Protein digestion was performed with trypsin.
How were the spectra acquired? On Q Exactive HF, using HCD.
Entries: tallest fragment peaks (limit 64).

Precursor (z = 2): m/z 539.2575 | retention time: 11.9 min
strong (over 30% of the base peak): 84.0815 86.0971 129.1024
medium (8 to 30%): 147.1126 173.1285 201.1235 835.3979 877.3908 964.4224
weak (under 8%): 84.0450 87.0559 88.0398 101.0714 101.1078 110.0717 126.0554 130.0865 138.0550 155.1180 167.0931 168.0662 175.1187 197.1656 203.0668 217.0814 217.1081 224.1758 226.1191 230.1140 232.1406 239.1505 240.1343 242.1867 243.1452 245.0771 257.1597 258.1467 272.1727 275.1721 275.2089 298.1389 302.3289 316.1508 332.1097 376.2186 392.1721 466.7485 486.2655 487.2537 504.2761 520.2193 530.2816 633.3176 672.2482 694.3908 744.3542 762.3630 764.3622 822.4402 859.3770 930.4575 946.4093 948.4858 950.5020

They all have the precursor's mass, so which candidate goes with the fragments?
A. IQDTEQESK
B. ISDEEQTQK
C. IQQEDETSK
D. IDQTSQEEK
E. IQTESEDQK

B, peptide ISDEEQTQK. Matched b and y ions: 2 for A, 10 for B, 2 for C, 2 for D and 3 for E.

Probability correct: 99%
Peak identities: Imm-E-H2O = 84.0450, Imm-K-NH3 = 84.0815, Imm-L/I = 86.0971, Imm-D = 88.0398, Imm-Q = 101.0714, Imm-K = 101.1078, y1-H2O = 129.1024, y1-NH3 = 130.0865, y1 = 147.1126, a2 = 173.1285, b2 = 201.1235, internal-SD = 203.0668, internal-DE-CO = 217.0814, internal-QT = 230.1140, internal-DE = 245.0771, y2-H2O = 257.1597, y2-NH3 = 258.1467, y2 = 275.1721, b3-H2O = 298.1389, b3 = 316.1508, internal-SDE = 332.1097, y3 = 376.2186, y4-H2O = 486.2655, y4-NH3 = 487.2537, y4 = 504.2761, y5 = 633.3176, y6-H2O = 744.3542, y6 = 762.3630, y7-H2O = 859.3770, y7 = 877.3908, y8-H2O = 946.4093, y8 = 964.4224